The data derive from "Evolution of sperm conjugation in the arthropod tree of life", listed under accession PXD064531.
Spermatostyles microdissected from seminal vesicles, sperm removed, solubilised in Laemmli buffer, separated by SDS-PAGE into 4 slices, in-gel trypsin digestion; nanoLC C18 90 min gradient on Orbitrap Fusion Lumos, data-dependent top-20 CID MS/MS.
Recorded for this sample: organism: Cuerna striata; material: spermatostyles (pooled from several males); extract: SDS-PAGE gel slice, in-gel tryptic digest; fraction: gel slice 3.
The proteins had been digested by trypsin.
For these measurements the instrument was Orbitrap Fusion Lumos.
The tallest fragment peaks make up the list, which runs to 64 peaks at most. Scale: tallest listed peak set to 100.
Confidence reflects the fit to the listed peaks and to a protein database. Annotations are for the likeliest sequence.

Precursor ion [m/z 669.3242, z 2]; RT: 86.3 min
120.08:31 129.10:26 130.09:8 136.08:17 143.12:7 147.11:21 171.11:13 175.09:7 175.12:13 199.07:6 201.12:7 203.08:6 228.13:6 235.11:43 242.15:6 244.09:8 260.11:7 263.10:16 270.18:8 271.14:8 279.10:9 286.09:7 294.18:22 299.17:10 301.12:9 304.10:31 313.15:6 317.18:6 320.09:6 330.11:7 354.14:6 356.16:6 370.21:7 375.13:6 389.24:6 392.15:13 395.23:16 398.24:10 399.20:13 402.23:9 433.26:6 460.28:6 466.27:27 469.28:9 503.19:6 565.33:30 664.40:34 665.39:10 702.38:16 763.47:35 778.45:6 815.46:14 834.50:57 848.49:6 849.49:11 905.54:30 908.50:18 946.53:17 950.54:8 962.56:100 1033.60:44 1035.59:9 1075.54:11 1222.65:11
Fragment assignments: 235.11 a2; 120.08 imm. F; 129.10 y1-H2O; 147.11 y1; 263.10 b2; 702.38 y6; 815.46 y7; 392.15 b3; 1075.54 y9; 130.09 y1-NH3; 460.28 y4; 389.24 y3
Match: DFEMLNQALEK - very high
Theoretical neutral mass: 1336.6333 Da; Share of listed intensity explained: 21%; Bond coverage: 7 of 10; Protein match: Glucose-6-phosphate 1-dehydrogenase (g.29301, A0A1B6GP68); Observed mass: 1336.634 Da; Order taken from the database: D1-F2, N6-Q7, L9-E10
Probable second peptide in the scan: GDMAGAAVVVATFK, 2+, precursor 668.85. Ions: 294.18 y2; 304.10 b3; 375.13 b4; 395.23 y3; 466.27 y4; 503.19 b6; 565.33 y5; 763.47 y7; 834.50 y8; 905.54 y9; 962.56 y10; 1033.60 y11